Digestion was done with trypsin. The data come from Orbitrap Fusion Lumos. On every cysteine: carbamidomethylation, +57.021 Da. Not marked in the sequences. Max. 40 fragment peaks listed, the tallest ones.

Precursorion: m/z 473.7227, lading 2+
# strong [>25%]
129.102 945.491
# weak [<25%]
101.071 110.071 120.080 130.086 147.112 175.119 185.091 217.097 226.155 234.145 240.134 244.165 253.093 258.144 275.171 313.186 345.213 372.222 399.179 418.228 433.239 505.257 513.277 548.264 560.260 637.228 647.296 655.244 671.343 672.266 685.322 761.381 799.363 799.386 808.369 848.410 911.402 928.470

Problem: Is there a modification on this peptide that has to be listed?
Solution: No modifications to list.

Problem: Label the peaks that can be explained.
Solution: y1+ 147.112 | y2+ 275.171 | y4+ 433.239 | y5+ 548.264 | y6+ 685.322 | y7+ 799.363 | b3+ 399.179 | b6+ 672.266 | y1-H2O+ 129.102 | y1-NH3+ 130.086 | y2-NH3+ 258.144 | b6-NH3+ 655.244 | Q immonium 101.071 | H immonium 110.071 | F immonium 120.080

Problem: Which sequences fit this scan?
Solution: FNHDSAQK
Probability correct: 0.99

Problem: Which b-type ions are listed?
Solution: b3 and b6.